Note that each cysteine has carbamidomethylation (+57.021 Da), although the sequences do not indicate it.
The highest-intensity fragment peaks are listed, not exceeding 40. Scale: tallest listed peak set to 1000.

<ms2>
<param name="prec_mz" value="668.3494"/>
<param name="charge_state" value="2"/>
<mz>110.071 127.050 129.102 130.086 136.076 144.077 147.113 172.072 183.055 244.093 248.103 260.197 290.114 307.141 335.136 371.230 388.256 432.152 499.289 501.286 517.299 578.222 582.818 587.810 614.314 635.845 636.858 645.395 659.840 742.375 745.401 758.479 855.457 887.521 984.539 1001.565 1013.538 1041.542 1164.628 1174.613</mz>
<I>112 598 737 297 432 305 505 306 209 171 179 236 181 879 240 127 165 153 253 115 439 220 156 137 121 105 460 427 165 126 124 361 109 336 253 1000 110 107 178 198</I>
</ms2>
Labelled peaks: y1 at 147.113, y2 at 260.197, y3 at 388.256, y4 at 517.299, y5 at 645.395, y6 at 758.479, b5 at 578.222, y1-H2O at 129.102, y1-NH3 at 130.086, y3-NH3 at 371.230, y4-H2O at 499.289, precursor-NH3^2+ at 659.840, Imm-Y at 136.076
Leading candidate: ANYNN(deam)LKEQLK
Estimated probability: 0.55
Other contenders: AN(deam)YNNLKEQLK, 0.35
Same sequence; the site is what is uncertain.

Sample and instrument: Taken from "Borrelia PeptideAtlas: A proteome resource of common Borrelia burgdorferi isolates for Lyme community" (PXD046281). Material from Borreliella burgdorferi was analysed. Sample conditions: run type: fraction series; strain: B31-5A4; extract: total proteome, high pH reversed-phase fractionation; fraction: fraction 10.